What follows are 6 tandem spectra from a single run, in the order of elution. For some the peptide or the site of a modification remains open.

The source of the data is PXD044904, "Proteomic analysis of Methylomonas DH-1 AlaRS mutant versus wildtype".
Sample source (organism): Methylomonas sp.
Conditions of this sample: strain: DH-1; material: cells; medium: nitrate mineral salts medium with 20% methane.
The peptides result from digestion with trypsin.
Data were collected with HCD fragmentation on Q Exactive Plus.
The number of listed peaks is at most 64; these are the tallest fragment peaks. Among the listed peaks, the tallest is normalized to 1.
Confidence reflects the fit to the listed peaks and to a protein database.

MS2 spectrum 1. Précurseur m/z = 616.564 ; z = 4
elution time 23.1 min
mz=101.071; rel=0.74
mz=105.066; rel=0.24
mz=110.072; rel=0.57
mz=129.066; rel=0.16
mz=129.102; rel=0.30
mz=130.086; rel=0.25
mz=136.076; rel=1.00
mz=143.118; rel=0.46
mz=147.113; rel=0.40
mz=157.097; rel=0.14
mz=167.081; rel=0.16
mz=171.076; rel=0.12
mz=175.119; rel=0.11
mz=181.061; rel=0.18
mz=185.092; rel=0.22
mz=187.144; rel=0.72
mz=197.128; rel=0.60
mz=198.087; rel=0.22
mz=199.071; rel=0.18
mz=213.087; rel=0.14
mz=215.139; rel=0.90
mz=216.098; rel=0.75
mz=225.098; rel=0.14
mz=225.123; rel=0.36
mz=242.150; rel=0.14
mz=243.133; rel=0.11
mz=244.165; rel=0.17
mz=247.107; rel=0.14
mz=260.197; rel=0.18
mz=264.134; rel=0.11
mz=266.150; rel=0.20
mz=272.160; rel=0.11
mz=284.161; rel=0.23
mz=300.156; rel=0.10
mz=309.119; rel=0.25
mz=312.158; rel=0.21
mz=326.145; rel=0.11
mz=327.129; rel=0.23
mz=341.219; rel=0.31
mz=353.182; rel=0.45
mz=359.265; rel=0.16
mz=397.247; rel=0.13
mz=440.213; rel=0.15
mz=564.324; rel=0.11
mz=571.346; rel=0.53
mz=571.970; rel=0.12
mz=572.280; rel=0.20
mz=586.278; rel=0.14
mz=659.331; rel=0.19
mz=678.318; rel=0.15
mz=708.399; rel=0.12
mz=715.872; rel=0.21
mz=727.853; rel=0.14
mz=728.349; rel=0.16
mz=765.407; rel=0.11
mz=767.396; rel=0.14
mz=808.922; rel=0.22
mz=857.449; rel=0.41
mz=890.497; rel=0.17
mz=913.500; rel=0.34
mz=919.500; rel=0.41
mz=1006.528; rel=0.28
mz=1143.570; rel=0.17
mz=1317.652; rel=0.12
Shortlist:
#1 ELQSQYPSVLSSHSPNHPDVIK with an M+1 precursor (99%)
Modified residues: none; Chemical formula: C108H168N30O36; Monoisotopic mass: 2461.2238 Da; Backbone bonds with an ion: 14 of 21; Neutral mass: 2462.227 Da (M+1 peak); Stretches of unproven order: E1-L2, Q3-Q5, S11-H13, P15-N16, P18-D19
Fragment matches: imm. Q at 101.071, imm. H at 110.072, y1-18 at 129.102, y1-17 at 130.086, imm. Y at 136.076, y1 at 147.113, internal PS-28 at 157.097, internal PS-18 at 167.081, internal PS at 185.092, internal QS-18 at 198.087, internal PD at 213.087, a2 at 215.139, internal QS at 216.098, internal SH at 225.098, b2-18 at 225.123, internal LQ at 242.150, b2 at 243.133, y2 at 260.197, internal PSV-18 at 266.150, internal PSV at 284.161, b3-18 at 353.182, y3 at 359.265, internal PSVL at 397.247, b4-18 at 440.213, y5 at 571.346, y16^3+ at 571.970, b5 at 586.278, y12^2+ at 659.331, y6 at 708.399, y13^2+ at 715.872, y14^2+ at 765.407, y15^2+ at 808.922, y16^2+ at 857.449, y8 at 919.500, y9 at 1006.528, y12 at 1317.652

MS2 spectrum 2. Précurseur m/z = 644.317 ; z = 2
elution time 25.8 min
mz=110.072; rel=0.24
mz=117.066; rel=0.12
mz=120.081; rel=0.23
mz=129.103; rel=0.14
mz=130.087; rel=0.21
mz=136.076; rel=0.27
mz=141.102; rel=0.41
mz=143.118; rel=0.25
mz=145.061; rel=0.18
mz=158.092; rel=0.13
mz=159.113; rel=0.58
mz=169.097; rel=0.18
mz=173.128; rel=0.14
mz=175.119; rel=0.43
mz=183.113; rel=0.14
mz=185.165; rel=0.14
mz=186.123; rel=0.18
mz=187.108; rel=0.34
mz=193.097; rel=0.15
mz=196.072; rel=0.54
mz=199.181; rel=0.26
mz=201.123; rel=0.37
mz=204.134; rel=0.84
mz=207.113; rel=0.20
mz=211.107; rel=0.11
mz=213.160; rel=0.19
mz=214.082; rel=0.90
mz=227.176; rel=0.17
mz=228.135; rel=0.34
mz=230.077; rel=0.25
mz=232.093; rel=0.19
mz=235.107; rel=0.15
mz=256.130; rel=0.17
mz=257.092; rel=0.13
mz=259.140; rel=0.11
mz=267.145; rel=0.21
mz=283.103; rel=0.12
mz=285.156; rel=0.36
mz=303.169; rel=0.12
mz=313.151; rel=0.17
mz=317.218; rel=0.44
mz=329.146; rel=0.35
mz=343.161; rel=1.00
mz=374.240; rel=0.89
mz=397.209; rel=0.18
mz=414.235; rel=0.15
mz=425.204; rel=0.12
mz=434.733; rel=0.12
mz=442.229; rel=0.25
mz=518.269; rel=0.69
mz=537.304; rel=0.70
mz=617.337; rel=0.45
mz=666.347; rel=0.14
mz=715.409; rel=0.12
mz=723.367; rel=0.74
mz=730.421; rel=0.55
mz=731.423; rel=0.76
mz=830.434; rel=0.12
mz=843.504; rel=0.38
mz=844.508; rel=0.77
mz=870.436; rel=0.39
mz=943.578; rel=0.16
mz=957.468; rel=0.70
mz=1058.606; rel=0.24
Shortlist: none found
Neutral mass: 1286.619 Da

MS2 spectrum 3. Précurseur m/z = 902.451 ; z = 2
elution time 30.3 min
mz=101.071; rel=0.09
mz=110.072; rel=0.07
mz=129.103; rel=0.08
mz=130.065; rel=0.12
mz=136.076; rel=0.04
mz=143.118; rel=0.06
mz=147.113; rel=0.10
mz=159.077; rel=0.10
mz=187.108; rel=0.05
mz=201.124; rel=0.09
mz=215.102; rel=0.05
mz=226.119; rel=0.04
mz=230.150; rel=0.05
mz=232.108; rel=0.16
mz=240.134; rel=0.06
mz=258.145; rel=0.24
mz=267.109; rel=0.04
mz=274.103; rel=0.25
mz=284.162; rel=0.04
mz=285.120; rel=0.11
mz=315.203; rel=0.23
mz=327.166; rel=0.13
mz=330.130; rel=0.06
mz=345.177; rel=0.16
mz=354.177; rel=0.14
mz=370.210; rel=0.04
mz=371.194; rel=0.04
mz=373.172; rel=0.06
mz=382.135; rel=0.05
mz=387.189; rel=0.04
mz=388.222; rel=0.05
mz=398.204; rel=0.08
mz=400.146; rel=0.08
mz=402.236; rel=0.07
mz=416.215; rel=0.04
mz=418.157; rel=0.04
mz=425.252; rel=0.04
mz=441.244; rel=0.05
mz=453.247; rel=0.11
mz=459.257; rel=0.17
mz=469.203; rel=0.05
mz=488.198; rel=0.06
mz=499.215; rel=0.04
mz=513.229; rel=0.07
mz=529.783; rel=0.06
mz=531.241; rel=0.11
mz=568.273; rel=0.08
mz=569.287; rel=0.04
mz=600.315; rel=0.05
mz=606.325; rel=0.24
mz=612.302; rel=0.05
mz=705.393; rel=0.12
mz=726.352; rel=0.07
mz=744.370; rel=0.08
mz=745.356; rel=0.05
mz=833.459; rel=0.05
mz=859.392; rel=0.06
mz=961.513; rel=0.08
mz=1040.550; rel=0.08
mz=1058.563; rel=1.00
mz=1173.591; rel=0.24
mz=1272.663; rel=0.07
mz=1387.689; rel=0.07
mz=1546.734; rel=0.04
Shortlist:
#1 SGISADVDPGAQVFGSPAK with an M+1 precursor (99%)
Modified residues: none; Chemical formula: C78H123N21O28; Monoisotopic mass: 1801.8846 Da; Backbone bonds with an ion: 14 of 18; Neutral mass: 1802.887 Da (M+1 peak); Stretches of unproven order: S1-I3, G10-A11, P17-A18
Fragment matches: imm. Q at 101.071, y1-18 at 129.103, y1 at 147.113, internal SA at 159.077, internal DV-28 at 187.108, y2-17 at 201.124, internal DV at 215.102, internal PGA at 226.119, a3 at 230.150, b3-18 at 240.134, b3 at 258.145, internal SAD at 274.103, y3 at 315.203, b4-18 at 327.166, internal DVD at 330.130, b4 at 345.177, internal PGAQ at 354.177, internal SADV at 373.172, internal ISAD at 387.189, a5 at 388.222, b5-18 at 398.204, y4 at 402.236, b5 at 416.215, y5-18 at 441.244, internal PGAQV at 453.247, y5 at 459.257, b6-18 at 513.229, y11^2+ at 529.783, b6 at 531.241, internal PGAQVF at 600.315, y6 at 606.325, b7-18 at 612.302, y7 at 705.393, y8 at 833.459, y10 at 961.513, y11-18 at 1040.550, y11 at 1058.563, y12 at 1173.591, y13 at 1272.663, y14 at 1387.689

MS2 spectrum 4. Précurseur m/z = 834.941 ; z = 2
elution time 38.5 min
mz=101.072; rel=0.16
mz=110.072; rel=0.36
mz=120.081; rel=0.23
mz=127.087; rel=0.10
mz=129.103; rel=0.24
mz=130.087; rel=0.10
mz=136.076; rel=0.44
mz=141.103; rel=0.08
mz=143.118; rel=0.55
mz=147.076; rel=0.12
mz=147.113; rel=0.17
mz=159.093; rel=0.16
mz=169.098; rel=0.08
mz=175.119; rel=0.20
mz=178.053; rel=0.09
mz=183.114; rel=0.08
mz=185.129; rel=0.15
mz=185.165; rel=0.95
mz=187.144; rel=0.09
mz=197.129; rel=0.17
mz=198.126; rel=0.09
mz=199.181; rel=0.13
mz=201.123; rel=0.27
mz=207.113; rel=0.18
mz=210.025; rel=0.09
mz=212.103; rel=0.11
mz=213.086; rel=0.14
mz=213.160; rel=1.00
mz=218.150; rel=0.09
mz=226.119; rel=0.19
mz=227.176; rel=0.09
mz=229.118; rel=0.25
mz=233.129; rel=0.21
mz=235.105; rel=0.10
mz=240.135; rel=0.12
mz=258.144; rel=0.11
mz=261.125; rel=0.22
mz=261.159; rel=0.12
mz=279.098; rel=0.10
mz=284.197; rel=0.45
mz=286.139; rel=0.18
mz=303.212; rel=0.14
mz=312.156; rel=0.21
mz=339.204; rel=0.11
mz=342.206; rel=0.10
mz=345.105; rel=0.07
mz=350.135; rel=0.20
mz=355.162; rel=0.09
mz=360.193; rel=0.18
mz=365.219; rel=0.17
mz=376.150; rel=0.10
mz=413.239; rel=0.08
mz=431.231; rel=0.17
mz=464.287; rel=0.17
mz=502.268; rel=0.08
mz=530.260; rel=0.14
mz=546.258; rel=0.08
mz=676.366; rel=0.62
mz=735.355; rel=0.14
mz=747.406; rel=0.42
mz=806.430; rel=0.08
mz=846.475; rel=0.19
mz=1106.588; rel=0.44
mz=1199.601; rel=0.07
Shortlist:
#1 VIAYDPYVAPDVFAK with an M+1 precursor (99%)
Modified residues: none; Chemical formula: C81H118N16O22; Monoisotopic mass: 1666.8607 Da; Backbone bonds with an ion: 10 of 14; Neutral mass: 1667.867 Da (M+1 peak); Stretches of unproven order: V1-I2, Y4-D5, P6-Y7, P10-D11
Fragment matches: imm. F at 120.081, y1-18 at 129.103, y1-17 at 130.087, imm. Y at 136.076, internal AP-28 at 141.103, y1 at 147.113, internal AP at 169.098, internal IA at 185.129, a2 at 185.165, y2-17 at 201.123, internal DP at 213.086, b2 at 213.160, y2 at 218.150, internal PY-28 at 233.129, internal PY at 261.125, internal YD at 279.098, b3 at 284.197, internal PDV at 312.156, internal AYD at 350.135, internal PYV at 360.193, y3 at 365.219, internal YDP at 376.150, internal PYVA at 431.231, y4 at 464.287, internal PDVFA at 530.260, y6 at 676.366, y7 at 747.406, y8 at 846.475, y10 at 1106.588

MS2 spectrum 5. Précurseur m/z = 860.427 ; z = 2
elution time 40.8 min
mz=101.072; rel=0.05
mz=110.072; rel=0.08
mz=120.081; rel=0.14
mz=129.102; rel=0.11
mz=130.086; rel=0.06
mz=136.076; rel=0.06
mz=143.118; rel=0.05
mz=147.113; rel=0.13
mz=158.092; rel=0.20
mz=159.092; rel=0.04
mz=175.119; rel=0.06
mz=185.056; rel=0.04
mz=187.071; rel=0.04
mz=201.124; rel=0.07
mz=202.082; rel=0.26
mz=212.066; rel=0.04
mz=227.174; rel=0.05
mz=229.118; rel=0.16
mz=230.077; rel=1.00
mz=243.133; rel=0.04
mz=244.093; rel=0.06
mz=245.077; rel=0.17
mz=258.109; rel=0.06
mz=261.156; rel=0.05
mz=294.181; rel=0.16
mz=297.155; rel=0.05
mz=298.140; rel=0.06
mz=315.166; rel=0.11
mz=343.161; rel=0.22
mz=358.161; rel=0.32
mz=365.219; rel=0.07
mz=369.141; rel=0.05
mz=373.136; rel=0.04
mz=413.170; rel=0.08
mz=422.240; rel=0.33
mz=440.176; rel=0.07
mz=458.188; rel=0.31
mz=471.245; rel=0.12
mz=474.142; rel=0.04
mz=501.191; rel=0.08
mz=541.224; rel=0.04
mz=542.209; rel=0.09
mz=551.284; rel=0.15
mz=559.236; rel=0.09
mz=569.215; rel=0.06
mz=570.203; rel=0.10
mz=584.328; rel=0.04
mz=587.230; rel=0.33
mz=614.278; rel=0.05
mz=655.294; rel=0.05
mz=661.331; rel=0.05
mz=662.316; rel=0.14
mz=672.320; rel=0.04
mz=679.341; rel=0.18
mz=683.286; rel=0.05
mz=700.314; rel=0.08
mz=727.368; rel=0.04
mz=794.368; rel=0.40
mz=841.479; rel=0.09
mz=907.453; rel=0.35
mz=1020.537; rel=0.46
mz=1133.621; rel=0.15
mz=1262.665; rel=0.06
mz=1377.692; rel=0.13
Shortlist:
#1 (+57.02)-GDIDEILIDQEGAFK (40%)
#2 GD(+57.02)IDEILIDQEGAFK (25%)
Neutral mass: 1718.839 Da
Fragment matches (first sequence): imm. Q at 101.072, imm. F at 120.081, y1-18 at 129.102, y1-17 at 130.086, y1 at 147.113, internal EG at 187.071, internal DI-28 at 201.124, a2 at 202.082, b2-18 at 212.066, internal IL at 227.174, internal DI at 229.118, b2 at 230.077, internal EI at 243.133, internal DQ at 244.093, internal DE at 245.077, internal QE at 258.109, y2 at 294.181, a3 at 315.166, b3 at 343.161, internal IDE at 358.161, y3 at 365.219, internal DQE at 373.136, y4 at 422.240, b4-18 at 440.176, b4 at 458.188, internal IDEI at 471.245, y5 at 551.284, a5 at 559.236, b5-18 at 569.215, b5 at 587.230, y6-18 at 661.331, y6-17 at 662.316, a6 at 672.320, y6 at 679.341, b6 at 700.314, y7 at 794.368, y8 at 907.453, y9 at 1020.537, y10 at 1133.621, y11 at 1262.665, y12 at 1377.692

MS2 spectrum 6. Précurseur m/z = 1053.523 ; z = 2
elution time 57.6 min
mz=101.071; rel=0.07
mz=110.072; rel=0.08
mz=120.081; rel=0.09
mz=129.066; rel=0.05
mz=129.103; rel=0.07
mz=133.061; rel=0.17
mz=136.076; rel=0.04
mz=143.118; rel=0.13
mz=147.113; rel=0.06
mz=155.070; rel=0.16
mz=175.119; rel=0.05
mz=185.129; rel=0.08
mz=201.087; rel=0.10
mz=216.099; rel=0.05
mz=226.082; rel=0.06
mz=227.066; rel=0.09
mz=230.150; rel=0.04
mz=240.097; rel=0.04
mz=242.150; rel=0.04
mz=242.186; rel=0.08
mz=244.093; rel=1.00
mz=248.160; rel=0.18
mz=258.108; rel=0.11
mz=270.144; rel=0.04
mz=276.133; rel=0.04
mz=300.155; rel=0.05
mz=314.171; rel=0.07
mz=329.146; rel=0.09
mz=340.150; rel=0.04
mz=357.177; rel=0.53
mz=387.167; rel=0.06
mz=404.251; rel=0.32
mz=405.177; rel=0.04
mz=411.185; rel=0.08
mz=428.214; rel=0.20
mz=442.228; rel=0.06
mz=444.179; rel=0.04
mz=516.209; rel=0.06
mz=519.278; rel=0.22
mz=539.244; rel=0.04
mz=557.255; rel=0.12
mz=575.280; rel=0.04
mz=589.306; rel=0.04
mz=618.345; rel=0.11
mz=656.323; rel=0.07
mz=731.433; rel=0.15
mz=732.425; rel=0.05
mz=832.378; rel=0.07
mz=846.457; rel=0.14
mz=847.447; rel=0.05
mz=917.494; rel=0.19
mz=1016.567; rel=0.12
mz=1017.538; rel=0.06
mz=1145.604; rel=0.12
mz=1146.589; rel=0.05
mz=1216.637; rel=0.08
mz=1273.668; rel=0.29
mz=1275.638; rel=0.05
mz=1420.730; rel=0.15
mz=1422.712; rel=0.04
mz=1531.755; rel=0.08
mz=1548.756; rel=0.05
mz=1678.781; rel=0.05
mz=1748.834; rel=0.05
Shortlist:
#1 DQLAEQFGAEVADLVDGVTK with an M+1 precursor (99%)
Modified residues: none; Chemical formula: C91H145N23O34; Monoisotopic mass: 2104.0324 Da; Backbone bonds with an ion: 17 of 19; Neutral mass: 2105.031 Da (M+1 peak); Stretches of unproven order: D1-Q2, G17-V18
Fragment matches: imm. Q at 101.071, imm. F at 120.081, internal GA at 129.066, y1-18 at 129.103, y1 at 147.113, internal LA at 185.129, internal AE at 201.087, a2 at 216.099, b2-18 at 226.082, b2-17 at 227.066, y2-18 at 230.150, internal EQ-18 at 240.097, internal QL at 242.150, b2 at 244.093, y2 at 248.160, internal EQ at 258.108, internal QF at 276.133, internal AEV at 300.155, internal LAE at 314.171, internal AEQ at 329.146, b3-17 at 340.150, b3 at 357.177, internal EQF-18 at 387.167, y4 at 404.251, internal EQF at 405.177, b4-17 at 411.185, b4 at 428.214, internal QLAE at 442.228, y5 at 519.278, b5-18 at 539.244, b5 at 557.255, y6 at 618.345, y7 at 731.433, b7 at 832.378, y8 at 846.457, y9 at 917.494, y10 at 1016.567, y11 at 1145.604, y12 at 1216.637, y13 at 1273.668, y14 at 1420.730, y15-17 at 1531.755